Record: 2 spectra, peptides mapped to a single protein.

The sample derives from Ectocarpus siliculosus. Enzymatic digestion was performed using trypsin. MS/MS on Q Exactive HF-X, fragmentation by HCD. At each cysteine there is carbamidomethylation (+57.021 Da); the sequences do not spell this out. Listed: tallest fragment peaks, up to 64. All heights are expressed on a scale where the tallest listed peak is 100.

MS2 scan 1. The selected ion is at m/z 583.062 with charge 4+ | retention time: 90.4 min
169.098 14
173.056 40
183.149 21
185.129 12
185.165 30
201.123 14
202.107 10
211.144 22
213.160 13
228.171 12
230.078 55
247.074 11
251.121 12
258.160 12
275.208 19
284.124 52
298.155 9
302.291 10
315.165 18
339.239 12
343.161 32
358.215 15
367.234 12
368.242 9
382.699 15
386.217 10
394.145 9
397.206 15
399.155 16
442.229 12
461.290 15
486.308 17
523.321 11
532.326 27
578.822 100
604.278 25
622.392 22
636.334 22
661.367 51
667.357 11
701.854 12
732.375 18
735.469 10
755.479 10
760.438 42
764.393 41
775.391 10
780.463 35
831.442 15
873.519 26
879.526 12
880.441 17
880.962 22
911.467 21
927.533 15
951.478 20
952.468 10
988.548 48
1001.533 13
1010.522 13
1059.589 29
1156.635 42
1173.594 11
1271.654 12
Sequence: DGGLVKPLFMDPADLVEAWKK - 0.99
Labelled peaks: 169.10 -> int(PA) | 173.06 -> b2 | 183.15 -> int(PL-28) | 185.17 -> int(LV-28) | 211.14 -> int(PL) | 213.16 -> int(LV) | 228.17 -> int(VK) | 230.08 -> b3 | 247.07 -> int(MD) | 275.21 -> y2 | 284.12 -> int(DPA) | 315.17 -> a4 | 339.24 -> int(KPL) | 343.16 -> b4 | 358.22 -> int(PLF) | 386.22 -> y10^3 | 394.15 -> int(FMD) | 397.21 -> int(PADL) | 442.23 -> b5 | 461.29 -> y3 | 486.31 -> int(KPLF) | 532.33 -> y4 | 578.82 -> y10^2 | 604.28 -> int(PLFMD) | 636.33 -> y11^2 | 661.37 -> y5 | 701.85 -> y12^2 | 760.44 -> y6 | 775.39 -> y13^2 | 780.46 -> b8 | 873.52 -> y7 | 927.53 -> b9 | 988.55 -> y8 | 1059.59 -> y9 | 1156.64 -> y10 | 1173.59 -> b11 | 1271.65 -> y11

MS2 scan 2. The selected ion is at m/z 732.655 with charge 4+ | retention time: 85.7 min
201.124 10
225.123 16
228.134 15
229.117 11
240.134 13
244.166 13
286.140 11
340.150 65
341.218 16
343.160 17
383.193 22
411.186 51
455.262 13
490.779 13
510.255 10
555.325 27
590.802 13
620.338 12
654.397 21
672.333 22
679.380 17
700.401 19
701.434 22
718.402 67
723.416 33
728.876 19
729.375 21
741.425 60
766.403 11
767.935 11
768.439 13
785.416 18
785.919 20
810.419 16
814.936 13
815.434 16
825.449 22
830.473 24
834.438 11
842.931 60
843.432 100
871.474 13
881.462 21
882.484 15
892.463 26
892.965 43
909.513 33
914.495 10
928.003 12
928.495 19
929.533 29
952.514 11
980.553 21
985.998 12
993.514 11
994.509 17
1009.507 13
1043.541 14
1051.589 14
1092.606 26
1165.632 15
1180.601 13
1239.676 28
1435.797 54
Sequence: RLGLDVSPAAANIDVPVFYVEGLEVKR - 0.99
Labelled peaks: 240.13 -> int(PAA) | 286.14 -> int(GLD) | 343.16 -> int(NID) | 455.26 -> b9^2 | 490.78 -> b10^2 | 555.33 -> b5 | 620.34 -> y10^2 | 654.40 -> b6 | 701.43 -> y6 | 718.40 -> y12^2 | 723.42 -> b7-18 | 741.43 -> b7 | 767.94 -> y13^2 | 768.44 -> y13^2 isotope | 825.45 -> y14^2 | 830.47 -> y7 | 909.51 -> b9 | 929.53 -> y8 | 980.55 -> b10 | 1051.59 -> b11 | 1092.61 -> y9 | 1165.63 -> b12 | 1239.68 -> y10 | 1435.80 -> y12

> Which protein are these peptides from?
Tic22-like (Esi_0371_0006, D7FZH1).

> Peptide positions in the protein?
RLGLDVSPAAANIDVPVFYVEGLEVKR (274-300), DGGLVKPLFMDPADLVEAWKK (301-321).

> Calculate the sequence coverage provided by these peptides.
48 of its 389 residues (12%).